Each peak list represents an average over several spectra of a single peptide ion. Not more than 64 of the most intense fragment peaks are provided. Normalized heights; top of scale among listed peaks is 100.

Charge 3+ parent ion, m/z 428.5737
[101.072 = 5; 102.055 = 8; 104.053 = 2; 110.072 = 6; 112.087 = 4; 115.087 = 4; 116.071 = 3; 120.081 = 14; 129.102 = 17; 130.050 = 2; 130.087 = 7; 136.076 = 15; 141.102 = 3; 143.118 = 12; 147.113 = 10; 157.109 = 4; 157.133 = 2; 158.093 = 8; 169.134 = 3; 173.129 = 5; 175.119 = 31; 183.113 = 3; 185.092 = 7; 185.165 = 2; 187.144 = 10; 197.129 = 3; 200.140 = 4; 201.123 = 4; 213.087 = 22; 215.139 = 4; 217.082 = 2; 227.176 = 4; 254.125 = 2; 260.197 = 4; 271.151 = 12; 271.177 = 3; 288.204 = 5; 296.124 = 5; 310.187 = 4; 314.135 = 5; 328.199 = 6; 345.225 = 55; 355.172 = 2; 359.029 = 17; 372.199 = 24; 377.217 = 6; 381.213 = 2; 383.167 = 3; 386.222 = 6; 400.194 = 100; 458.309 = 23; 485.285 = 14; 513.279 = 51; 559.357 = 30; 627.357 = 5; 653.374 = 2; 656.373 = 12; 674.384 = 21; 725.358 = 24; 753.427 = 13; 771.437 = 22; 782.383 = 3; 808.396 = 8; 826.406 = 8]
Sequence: RNELPDTLGLR
How sure: 99%
Chemical formula: C54H94N18O18; Intensity explained: 77%
Peak labels:
| m/z | ion |
|---|---|
| 102.055 | immonium E |
| 112.087 | immonium R-NH3 |
| 157.109 | y1-H2O |
| 158.093 | y1-NH3 |
| 175.119 | y1 |
| 185.092 | PD-CO internal |
| 187.144 | TL-CO internal |
| 197.129 | TL-H2O internal |
| 213.087 | PD internal |
| 215.139 | TL internal |
| 217.082 | DT internal |
| 254.125 | b2-NH3 |
| 271.151 | b2 |
| 271.177 | y2-NH3 |
| 288.204 | y2 |
| 296.124 | PDT-H2O internal |
| 314.135 | PDT internal |
| 328.199 | y3-NH3 |
| 345.225 | y3 |
| 372.199 | a3 |
| 377.217 | y7-H2O²⁺ |
| 383.167 | b3-NH3 |
| 386.222 | y7²⁺ |
| 400.194 | b3 |
| 458.309 | y4 |
| 485.285 | a4 |
| 513.279 | b4 |
| 559.357 | y5 |
| 656.373 | y6-H2O |
| 674.384 | y6 |
| 725.358 | b6 |
| 753.427 | y7-H2O |
| 771.437 | y7 |
| 808.396 | b7-H2O |
| 826.406 | b7 |

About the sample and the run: Sample origin: Escherichia coli. Fragmentation mode: HCD.